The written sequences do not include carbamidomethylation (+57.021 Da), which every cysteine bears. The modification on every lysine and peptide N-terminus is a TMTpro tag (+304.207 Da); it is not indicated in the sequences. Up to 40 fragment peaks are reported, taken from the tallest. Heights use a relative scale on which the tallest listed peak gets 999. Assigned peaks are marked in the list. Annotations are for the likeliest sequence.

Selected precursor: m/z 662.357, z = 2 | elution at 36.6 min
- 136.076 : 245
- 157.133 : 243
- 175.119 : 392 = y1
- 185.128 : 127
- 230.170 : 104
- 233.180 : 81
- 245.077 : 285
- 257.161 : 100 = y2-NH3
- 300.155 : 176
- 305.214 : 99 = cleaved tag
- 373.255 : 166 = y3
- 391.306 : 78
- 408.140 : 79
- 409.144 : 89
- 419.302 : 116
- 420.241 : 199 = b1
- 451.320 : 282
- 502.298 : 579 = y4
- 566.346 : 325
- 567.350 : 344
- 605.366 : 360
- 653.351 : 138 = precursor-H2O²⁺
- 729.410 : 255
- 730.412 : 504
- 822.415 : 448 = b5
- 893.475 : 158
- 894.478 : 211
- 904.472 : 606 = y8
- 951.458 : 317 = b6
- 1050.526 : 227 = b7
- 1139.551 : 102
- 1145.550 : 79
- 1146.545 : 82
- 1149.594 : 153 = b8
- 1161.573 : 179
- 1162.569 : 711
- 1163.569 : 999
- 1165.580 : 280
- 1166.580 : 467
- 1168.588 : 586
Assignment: DSLSDEVVR (prob. 99%)
Modifications: only the fixed ones
Chemical formula: C49[13C]7H95N13[15N]2O21
Calculated mass: 1322.7002 Da
Matched intensity: 31%
Backbone bonds with an ion: 5 of 8
From protein: Hydroxysteroid dehydrogenase-like protein 2 (Hsdl2, Q2TPA8)
Taxon: Mus musculus
Observed mass: 1322.699 Da

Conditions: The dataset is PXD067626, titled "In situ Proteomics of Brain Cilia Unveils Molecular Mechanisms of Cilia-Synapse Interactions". Sampled organism(s): Mus musculus. Sample conditions: extract: streptavidin-enriched biotinylated proteins; fraction: fraction 1. Peptides were produced with trypsin as the protease. The fragments were produced by HCD.